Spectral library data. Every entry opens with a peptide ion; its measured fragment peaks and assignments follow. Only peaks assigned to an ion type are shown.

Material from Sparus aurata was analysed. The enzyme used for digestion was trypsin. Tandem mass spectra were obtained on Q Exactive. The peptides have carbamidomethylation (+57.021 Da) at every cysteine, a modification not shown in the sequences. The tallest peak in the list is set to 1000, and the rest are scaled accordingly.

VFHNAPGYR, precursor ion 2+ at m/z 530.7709
110.072 | 1000 imm. H
112.087 | 42 imm. R-NH3
120.081 | 292 imm. F
136.076 | 76 imm. Y
158.092 | 49 y1-NH3
169.098 | 38 internal-AP
175.119 | 187 y1
219.149 | 132 a2
226.118 | 30 internal-APG
252.109 | 177 internal-HN
257.139 | 39 internal-FH-CO
285.135 | 156 internal-FH
323.147 | 34 internal-HNA
338.183 | 33 y2
366.192 | 72 b3-H2O
384.204 | 162 b3
395.202 | 49 y3
399.187 | 97 y7-NH3++
407.701 | 602 y7++
475.230 | 96 y4-NH3
481.236 | 67 y8++
492.256 | 319 y4
522.251 | 62 parent-NH3++
563.293 | 333 y5
660.306 | 51 y6-NH3
677.336 | 680 y6
797.363 | 36 y7-NH3
814.395 | 153 y7
Confidence in the match: 0.99

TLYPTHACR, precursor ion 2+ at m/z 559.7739
86.097 | 196 imm. L/I
110.072 | 98 imm. H
136.076 | 734 imm. Y
171.113 | 57 internal-PT-CO
175.119 | 55 y1
187.144 | 1000 a2
199.108 | 39 internal-PT
209.103 | 15 internal-HA
215.139 | 654 b2
233.129 | 36 internal-YP-CO
261.124 | 28 internal-YP
272.126 | 181 y4++
313.645 | 51 y5-H2O++
322.650 | 122 y5++
335.150 | 34 y2
362.171 | 50 y6-H2O++
371.177 | 483 y6++
378.202 | 30 b3
406.187 | 133 y3
443.703 | 34 y7-H2O++
452.708 | 326 y7++
526.221 | 19 y4-NH3
543.246 | 200 y4
567.233 | 17 internal-PTHAC
644.293 | 210 y5
723.337 | 42 y6-H2O
724.322 | 41 y6-NH3
741.346 | 940 y6
904.409 | 168 y7
Confidence in the match: 0.99

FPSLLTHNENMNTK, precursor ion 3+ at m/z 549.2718
120.081 | 1000 imm. F
129.102 | 235 y1-H2O
130.086 | 106 y1-NH3
147.113 | 76 y1
173.128 | 115 internal-SL-CO
187.144 | 218 internal-LT-CO
201.123 | 84 internal-SL
215.139 | 147 internal-LT
248.160 | 76 y2
493.242 | 84 y4
657.827 | 84 y11++
701.342 | 115 y12++
850.367 | 162 y7
987.429 | 125 y8
Confidence in the match: 0.99

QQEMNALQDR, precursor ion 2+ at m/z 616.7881
86.097 | 142 imm. L/I
88.040 | 110 imm. D
101.071 | 239 a1
102.055 | 110 imm. E
104.053 | 64 imm. M
158.092 | 289 y1-NH3
175.119 | 603 y1
186.087 | 202 internal-NA
239.113 | 289 b2-H2O
240.097 | 473 b2-NH3
257.125 | 148 b2
258.108 | 85 internal-QE
273.118 | 78 y2-NH3
290.146 | 132 y2
368.157 | 86 b3-H2O
369.140 | 426 b3-NH3
401.175 | 84 y3-NH3
418.204 | 328 y3
531.289 | 321 y4
602.326 | 437 y5
607.782 | 1000 parent-H2O++
716.367 | 642 y6
847.407 | 343 y7
959.431 | 76 y8-NH3
976.447 | 345 y8
Confidence in the match: 0.99

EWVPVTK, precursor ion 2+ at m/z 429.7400
70.066 | 330 imm. P
72.081 | 1000 imm. V
84.081 | 82 imm. K-NH3
129.102 | 302 y1-H2O
147.113 | 113 y1
169.133 | 222 internal-VP-CO
197.128 | 241 internal-VP
201.123 | 65 internal-VT
230.149 | 146 y2-H2O
248.160 | 609 y2
288.134 | 97 a2
298.118 | 250 b2-H2O
298.175 | 140 internal-PVT
347.228 | 95 y3
444.280 | 545 y4
543.353 | 92 y5
Confidence in the match: 0.99